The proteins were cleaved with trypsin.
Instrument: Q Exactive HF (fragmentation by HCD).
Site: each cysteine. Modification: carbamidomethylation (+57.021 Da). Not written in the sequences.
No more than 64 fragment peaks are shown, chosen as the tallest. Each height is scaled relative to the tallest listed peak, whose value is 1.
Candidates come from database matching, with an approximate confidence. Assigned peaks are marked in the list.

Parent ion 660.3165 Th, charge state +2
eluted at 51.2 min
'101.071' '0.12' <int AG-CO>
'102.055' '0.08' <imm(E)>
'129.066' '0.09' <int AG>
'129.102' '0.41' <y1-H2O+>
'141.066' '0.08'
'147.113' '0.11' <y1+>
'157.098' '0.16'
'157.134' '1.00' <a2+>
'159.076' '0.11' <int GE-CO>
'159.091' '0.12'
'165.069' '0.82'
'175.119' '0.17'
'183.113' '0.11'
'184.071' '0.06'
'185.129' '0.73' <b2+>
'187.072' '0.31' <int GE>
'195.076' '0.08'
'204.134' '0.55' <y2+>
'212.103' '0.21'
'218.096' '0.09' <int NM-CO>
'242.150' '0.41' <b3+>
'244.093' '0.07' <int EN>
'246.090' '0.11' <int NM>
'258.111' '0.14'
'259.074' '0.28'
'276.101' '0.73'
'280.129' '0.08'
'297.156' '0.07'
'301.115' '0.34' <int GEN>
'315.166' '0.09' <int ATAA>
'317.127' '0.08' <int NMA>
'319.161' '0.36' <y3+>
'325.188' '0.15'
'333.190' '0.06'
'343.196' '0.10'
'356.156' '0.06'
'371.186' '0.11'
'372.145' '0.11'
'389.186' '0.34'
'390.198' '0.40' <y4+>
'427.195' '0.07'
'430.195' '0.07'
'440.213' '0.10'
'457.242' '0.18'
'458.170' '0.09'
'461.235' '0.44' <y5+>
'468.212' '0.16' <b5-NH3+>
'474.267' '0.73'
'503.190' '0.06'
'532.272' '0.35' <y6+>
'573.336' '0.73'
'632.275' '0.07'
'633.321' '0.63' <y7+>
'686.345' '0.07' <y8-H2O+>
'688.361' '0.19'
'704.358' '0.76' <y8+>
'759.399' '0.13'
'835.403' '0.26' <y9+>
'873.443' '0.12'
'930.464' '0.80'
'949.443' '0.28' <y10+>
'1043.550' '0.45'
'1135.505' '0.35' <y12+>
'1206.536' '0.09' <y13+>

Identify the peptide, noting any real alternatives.
LAGENMATAAADGK
Probability correct: 0.99
Probably co-isolated: M[+15.9949]QLGNADVPTTR, 2+, precursor 659.83. Ions: y1+ 175.119, b2+ 276.101, b3+ 389.186, y4+ 474.267, y5+ 573.336, y6+ 688.361, y7+ 759.399, y8+ 873.443, y9+ 930.464, y10+ 1043.550